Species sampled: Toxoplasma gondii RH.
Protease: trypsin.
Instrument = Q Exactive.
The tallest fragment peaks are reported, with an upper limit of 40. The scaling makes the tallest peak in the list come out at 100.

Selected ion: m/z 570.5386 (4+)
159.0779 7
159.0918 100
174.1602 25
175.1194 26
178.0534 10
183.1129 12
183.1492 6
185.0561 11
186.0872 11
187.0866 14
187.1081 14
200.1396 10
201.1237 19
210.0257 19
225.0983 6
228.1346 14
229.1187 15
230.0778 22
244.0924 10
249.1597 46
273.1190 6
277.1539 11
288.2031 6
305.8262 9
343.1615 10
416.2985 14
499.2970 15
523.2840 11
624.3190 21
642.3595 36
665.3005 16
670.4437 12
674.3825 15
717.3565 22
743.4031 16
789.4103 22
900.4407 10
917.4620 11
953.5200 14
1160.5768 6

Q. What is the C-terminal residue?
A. Lysine, K.

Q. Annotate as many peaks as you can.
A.
mz,ion
159.09,imm(W)
249.16,a2
789.41,y6
230.08,internal DN
717.36,y11(2+)
624.32,y10(2+)
201.12,internal LD-28
674.38,y5
229.12,internal LD
416.30,y3
228.13,internal NL
917.46,y7
277.15,b2
523.28,y8(2+)
244.09,internal QD
200.14,y3-17(2+)
343.16,internal LDN
900.44,y7-17
1160.58,y9

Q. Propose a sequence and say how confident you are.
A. YLDNLNLWSDKQDEELRK
Probability: 0.99
Not ruled out: none close